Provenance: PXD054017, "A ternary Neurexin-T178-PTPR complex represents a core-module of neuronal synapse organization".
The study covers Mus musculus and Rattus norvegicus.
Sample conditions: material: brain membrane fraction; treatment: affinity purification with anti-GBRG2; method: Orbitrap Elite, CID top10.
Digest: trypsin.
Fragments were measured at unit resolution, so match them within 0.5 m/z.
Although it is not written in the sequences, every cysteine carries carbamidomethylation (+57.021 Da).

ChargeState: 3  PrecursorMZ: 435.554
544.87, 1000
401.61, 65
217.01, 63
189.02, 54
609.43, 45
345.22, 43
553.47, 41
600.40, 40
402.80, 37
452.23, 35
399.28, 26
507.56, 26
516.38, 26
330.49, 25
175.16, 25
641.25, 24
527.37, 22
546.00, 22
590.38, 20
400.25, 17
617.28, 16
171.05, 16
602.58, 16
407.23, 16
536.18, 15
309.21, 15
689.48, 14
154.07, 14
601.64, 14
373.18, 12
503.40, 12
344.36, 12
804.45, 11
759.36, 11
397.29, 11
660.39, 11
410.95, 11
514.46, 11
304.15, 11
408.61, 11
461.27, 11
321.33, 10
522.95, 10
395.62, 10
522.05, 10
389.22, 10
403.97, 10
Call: SEGQVDVEKWK
Certainty: secure
Other possibilities: -
Mods: none
Molecular formula: C57H89N15O20
Calculated monoisotopic mass: 1303.6408 Da
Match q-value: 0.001
Precursor neutral mass: 1303.640 Da
Stretches of unproven order: V5-D6, V7-K11
Peak assignments:
a2: 189.02
b2: 217.01
y5++: 345.22
y7++: 452.23
y8++: 516.38
y9++: 544.87
y10-H2O++: 600.40
y10++: 609.43